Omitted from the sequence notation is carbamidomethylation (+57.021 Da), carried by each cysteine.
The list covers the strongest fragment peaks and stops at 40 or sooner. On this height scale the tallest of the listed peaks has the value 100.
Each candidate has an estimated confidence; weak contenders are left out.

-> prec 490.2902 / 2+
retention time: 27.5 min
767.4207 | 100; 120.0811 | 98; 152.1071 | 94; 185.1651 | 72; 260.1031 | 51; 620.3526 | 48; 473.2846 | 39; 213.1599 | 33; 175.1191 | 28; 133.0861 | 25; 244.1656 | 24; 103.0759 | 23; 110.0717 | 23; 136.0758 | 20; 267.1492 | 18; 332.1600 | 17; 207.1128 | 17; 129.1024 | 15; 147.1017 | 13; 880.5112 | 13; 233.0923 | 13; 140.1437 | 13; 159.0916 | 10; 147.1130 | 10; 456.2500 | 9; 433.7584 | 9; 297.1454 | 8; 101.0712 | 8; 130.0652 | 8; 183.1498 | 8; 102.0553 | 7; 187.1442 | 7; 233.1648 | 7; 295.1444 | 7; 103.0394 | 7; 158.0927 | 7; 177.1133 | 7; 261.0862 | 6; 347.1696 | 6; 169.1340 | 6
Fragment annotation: 175.1191 = y1 +R, 473.2846 = y4 +AQV, 620.3526 = y5 +F, 767.4207 = y6 +F, 880.5112 = y7 +L, 213.1599 = b2 +VL, 158.0927 = y1-NH3, 185.1651 = a2, 267.1492 = internal FF-CO, 295.1444 = internal FF, 347.1696 = internal FAQ, 101.0712 = immonium Q, 120.0811 = immonium F
ID: VLFFAQVR, probability 0.99
Modified residues: none; Formula: C48H74N12O10; Calculated mass: 978.5651 Da; Matched intensity: 51%; Backbone bonds with an ion: 5 of 7; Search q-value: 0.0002; Protein's organism: Escherichia coli; Order not fixed by the main ion series: A5-V7

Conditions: This sample is of Escherichia coli origin. Digestion enzyme: trypsin. Acquisition details: instrument Q Exactive, fragmentation HCD.